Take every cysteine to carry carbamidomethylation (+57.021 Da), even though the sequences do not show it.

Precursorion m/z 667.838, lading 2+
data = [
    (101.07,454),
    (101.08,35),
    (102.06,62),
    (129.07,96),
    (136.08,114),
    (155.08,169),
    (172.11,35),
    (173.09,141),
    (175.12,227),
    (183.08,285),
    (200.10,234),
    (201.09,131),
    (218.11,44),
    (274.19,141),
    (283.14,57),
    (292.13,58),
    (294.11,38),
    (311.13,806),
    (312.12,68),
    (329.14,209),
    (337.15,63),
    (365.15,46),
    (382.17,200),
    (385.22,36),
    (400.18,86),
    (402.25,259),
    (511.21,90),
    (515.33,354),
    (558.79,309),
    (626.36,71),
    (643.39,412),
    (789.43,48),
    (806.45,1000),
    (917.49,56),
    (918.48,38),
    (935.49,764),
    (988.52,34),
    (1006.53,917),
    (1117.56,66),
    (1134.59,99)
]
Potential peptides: {"EAQAEYQLQVR": 0.99}
Mods: none
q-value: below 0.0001
Observed mass: 1333.661 Da
Matched peaks:
mz,ion
101.07,immonium Q
102.06,a1
136.08,immonium Y
172.11,internal AQ-CO
173.09,a2
175.12,y1
183.08,b2-H2O
200.10,internal AQ
201.09,b2
274.19,y2
292.13,internal YQ
311.13,b3-H2O
312.12,b3-NH3
329.14,b3
382.17,b4-H2O
385.22,y3-NH3
400.18,b4
402.25,y3
511.21,b5-H2O
515.33,y4
558.79,y9-H2O^2
626.36,y5-NH3
643.39,y5
789.43,y6-NH3
806.45,y6
917.49,y7-H2O
935.49,y7
988.52,y8-H2O
1006.53,y8
1117.56,y9-NH3
1134.59,y9

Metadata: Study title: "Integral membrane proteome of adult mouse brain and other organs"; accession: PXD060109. Organism(s): Mus musculus. Sample details: genotype: wild type; material: kidney; extract: integral membrane fraction (carbonate-extracted); time: adult. Proteolysis was carried out with trypsin.